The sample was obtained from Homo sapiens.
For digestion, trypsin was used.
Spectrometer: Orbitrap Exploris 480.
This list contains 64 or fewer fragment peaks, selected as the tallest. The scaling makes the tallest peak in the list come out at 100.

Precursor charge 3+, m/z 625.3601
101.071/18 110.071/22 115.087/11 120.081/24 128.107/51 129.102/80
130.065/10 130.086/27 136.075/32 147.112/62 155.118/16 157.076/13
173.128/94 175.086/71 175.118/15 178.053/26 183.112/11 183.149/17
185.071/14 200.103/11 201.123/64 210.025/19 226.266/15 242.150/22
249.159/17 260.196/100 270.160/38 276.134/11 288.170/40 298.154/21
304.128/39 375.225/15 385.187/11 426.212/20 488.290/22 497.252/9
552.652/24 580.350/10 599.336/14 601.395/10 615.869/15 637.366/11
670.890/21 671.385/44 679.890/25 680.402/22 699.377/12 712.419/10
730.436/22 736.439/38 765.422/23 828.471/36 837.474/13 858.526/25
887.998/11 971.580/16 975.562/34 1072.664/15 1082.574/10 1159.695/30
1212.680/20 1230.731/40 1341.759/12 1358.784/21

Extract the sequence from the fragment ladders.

The precursor ion (m/z 625.3601, charge 3+) has a neutral mass of 1873.058 Da.

Reading the y ions from the C-terminus, with water plus a proton (19.018) as the start:
y1 147.112: +128.094 = K
y2 260.196: +113.084 = L/I
y3 375.225: +115.029 = D
y5 601.395: +226.170 = perhaps L/I + L/I
y6 730.436: +129.041 = E
y7 858.526: +128.090 = K
y9 1072.664: +214.138 = a mass that would fit L/I + T
y10 1159.695: +87.031 = S
y11 1230.731: +71.036 = A
y12 1358.784: +128.053 = Q
Beyond the last y ion, up to the whole peptide (MH+): 515.28 = a gap, not read here

Reading, N- to C-terminus: {515.28}QAS{214.138}KE{226.170}DLK (unresolved stretches are given as masses). L stands for leucine or isoleucine, which have the same mass.

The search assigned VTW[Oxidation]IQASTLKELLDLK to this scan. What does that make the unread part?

515.28 Da is VTW[Oxidation]I, whose residues add up to 515.274.
214.138 Da is TL, whose residues add up to 214.132.
226.170 Da is LL, whose residues add up to 226.168.
Peptide mass: 1873.056 Da (calculated).

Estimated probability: 90%
Assignments: immonium Q = 101.071, y1-H2O = 129.102, y1-NH3 = 130.086, y1 = 147.112, a2 = 173.128, b2-H2O = 183.112, internal QA = 200.103, b2 = 201.123, internal IQ = 242.150, y2 = 260.196, internal TW[Oxidation]-CO = 276.134, internal TW[Oxidation] = 304.128, y3 = 375.225, b3-H2O = 385.187, y10++ = 580.350, y5 = 601.395, y11++ = 615.869, y12-H2O++ = 670.890, y12-NH3++ = 671.385, y12++ = 679.890, y6-H2O = 712.419, y6 = 730.436, y13++ = 736.439, y14-H2O++ = 828.471, y14++ = 837.474, y7 = 858.526, y15++ = 887.998, y9 = 1072.664, y10 = 1159.695, y11 = 1230.731, y12-NH3 = 1341.759, y12 = 1358.784